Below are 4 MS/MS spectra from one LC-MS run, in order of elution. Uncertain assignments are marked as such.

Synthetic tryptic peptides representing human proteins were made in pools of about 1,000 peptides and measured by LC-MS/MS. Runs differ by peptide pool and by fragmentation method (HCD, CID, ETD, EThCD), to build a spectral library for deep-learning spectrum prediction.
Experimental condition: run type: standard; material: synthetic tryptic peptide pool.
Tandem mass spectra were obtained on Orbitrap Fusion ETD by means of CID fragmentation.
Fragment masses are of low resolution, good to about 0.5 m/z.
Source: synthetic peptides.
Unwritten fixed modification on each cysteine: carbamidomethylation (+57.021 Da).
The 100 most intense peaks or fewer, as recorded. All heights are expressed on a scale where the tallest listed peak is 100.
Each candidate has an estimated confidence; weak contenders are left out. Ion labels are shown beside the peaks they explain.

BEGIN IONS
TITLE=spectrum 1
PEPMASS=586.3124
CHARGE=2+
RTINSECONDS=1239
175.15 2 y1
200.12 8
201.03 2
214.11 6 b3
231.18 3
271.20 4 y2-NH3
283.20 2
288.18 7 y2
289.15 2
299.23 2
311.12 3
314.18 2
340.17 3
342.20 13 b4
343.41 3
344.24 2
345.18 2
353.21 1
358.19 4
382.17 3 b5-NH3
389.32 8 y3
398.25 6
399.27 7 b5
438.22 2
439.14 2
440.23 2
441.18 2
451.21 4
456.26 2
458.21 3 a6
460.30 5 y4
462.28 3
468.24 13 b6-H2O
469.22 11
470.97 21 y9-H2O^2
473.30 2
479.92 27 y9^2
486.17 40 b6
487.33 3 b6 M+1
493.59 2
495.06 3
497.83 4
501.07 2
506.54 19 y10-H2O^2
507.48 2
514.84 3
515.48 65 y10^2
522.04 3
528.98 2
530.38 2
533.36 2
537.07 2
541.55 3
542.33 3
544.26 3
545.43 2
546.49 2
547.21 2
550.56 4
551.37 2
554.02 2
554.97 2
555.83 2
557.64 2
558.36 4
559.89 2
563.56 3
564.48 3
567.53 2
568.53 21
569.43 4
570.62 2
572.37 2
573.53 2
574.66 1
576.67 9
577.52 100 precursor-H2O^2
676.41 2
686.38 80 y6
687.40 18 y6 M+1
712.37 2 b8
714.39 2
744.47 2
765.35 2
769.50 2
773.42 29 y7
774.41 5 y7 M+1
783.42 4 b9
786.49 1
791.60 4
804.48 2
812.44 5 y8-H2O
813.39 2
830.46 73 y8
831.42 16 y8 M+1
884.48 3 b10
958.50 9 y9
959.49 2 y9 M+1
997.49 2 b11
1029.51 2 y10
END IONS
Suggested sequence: AAAQGSPEATLR (confidence 99%)
Formula: C48H82N16O18 | Matched intensity: 75%

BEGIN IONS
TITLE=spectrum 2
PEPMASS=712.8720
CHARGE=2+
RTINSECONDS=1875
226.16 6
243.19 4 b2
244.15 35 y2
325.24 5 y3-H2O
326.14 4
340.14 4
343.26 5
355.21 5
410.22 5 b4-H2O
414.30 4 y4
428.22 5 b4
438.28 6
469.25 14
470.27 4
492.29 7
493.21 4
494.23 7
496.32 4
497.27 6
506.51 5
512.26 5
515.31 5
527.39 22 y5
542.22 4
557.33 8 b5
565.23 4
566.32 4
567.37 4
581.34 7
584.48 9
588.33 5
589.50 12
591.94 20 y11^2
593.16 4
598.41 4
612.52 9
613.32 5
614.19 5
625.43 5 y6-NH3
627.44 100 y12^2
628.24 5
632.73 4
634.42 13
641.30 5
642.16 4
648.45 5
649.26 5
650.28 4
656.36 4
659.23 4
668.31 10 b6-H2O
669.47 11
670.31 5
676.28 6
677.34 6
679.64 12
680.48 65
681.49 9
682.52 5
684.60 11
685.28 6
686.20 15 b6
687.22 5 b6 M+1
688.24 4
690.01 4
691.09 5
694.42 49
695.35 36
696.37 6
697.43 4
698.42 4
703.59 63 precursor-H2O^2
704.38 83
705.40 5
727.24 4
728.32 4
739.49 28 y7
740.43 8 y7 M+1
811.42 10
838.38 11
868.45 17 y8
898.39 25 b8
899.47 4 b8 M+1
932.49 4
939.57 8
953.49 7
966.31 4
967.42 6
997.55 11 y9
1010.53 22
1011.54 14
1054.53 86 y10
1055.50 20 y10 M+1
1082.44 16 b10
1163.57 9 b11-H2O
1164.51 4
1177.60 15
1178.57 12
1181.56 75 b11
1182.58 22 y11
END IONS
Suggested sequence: [Acetyl]-EAKGEEPDIAVPK (confidence 80%)

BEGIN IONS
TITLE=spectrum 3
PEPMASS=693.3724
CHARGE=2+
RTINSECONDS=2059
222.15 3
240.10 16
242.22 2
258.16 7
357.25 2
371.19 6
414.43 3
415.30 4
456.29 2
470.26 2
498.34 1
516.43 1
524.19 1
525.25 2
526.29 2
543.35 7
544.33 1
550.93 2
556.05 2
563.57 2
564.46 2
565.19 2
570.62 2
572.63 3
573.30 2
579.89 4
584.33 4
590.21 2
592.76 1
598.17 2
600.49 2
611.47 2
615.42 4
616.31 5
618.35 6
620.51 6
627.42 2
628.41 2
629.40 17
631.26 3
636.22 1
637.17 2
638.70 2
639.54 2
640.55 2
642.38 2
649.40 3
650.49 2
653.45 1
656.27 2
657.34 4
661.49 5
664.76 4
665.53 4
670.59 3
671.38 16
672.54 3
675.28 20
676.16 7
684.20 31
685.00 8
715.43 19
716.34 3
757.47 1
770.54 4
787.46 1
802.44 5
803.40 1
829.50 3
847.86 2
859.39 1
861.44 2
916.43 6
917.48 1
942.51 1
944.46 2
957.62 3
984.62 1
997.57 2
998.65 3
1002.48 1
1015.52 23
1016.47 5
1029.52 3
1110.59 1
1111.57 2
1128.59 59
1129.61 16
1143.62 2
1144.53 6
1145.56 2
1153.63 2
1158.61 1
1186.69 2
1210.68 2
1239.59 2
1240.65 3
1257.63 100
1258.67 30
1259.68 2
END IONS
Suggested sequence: unidentified

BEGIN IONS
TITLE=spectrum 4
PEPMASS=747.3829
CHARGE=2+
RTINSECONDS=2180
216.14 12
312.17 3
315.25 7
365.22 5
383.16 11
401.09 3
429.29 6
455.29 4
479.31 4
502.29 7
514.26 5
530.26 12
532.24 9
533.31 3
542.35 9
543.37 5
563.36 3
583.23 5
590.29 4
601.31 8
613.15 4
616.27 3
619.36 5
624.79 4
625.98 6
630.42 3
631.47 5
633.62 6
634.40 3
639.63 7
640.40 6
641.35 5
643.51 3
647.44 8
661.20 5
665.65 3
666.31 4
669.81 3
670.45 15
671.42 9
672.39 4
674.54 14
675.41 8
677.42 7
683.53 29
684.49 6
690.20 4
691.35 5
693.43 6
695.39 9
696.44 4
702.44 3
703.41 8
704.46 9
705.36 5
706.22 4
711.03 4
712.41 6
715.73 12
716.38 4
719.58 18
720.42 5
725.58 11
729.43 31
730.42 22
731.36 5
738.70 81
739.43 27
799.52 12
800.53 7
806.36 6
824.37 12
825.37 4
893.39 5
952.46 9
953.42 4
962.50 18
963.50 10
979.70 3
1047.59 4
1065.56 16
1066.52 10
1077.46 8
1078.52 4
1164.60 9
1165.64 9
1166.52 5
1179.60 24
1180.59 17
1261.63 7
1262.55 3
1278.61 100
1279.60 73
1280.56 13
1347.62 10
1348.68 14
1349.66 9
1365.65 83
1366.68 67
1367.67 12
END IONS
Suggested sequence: no reliable match